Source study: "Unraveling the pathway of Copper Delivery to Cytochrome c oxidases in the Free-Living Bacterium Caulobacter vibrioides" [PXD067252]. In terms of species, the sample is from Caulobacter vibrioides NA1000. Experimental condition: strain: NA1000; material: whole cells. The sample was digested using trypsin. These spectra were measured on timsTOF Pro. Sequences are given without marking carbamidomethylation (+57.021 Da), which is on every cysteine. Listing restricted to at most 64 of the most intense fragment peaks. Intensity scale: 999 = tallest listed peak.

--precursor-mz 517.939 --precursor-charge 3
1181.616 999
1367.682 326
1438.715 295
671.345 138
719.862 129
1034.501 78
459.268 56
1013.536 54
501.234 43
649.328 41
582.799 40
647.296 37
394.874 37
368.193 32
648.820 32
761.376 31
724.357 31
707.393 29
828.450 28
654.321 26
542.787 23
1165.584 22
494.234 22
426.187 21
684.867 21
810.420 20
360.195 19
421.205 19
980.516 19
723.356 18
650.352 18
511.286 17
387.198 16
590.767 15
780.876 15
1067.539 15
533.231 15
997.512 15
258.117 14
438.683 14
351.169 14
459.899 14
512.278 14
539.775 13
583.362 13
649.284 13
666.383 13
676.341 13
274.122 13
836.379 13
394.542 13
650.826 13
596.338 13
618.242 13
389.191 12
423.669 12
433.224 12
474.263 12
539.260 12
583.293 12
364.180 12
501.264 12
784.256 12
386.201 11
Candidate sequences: {"LAADPAWRPDAAAAR": "99%"}
Modified residues: none
Elemental formula: C68H106N22O20
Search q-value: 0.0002
Source protein: Protein-glutamine gamma-glutamyltransferase-like C-terminal domain-containing protein (CCNA_03887, A0A0H3IA71)
Position in protein: 93-107
Protein's organism: Caulobacter vibrioides
Precursor neutral mass: 1550.795 Da
Residues the ladder does not order: W7-R8, P9-D10, A12-R15
Peak annotations:
459.268,y5
671.345,y7
1013.536,y9
542.787,y10++
1181.616,y11
648.820,y12++
1367.682,y13
1438.715,y14
719.862,y14++
582.799,b11++
654.321,y7-NH3
810.420,y8-NH3
1067.539,y10-NH3
723.356,int(PAWRPD)